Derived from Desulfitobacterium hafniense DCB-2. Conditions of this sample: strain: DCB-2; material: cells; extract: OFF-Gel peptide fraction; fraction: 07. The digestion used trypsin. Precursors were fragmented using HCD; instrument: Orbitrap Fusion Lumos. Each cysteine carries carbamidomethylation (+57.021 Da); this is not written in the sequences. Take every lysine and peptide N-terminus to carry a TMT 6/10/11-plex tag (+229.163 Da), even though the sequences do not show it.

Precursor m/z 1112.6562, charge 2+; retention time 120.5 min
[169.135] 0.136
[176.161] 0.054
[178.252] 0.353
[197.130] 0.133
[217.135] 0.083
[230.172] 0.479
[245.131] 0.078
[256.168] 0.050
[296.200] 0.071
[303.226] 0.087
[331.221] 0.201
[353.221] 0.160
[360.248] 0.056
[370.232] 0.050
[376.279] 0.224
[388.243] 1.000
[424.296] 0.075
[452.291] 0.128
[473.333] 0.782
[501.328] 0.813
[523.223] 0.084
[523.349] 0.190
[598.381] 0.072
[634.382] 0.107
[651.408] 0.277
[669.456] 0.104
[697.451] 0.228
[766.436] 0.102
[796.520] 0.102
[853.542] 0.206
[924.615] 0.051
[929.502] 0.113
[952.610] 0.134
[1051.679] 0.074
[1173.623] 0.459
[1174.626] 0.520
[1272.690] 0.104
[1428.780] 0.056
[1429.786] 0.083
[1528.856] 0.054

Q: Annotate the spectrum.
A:
376.279: y1 +K
523.349: y2 +F
651.408: y3 +Q
766.436: y4 +D
929.502: y5 +Y
1173.623: y7 +PF
1272.690: y8 +V
1428.780: y10 +GV
331.221: b1 +T
388.243: b2 +G
501.328: b3 +I
598.381: b4 +P
697.451: b5 +V
796.520: b6 +V
853.542: b7 +G
952.610: b8 +V
1051.679: b9 +V
634.382: y3-NH3
370.232: b2-H2O
303.226: a1
360.248: a2
473.333: a3
669.456: a5
924.615: a8
169.135: int(PV-CO)
197.130: int(PV)
217.135: int(PF-CO)
245.131: int(PF)
256.168: int(VVG)
296.200: int(PVV)
353.221: int(PVVG)
452.291: int(PVVGV)
523.223: int(PFYD)
230.172: whole tag
1174.626: y7 13C
1429.786: y10 13C

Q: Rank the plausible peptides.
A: TGIPVVGVVPFYDQFK (prob. 99%)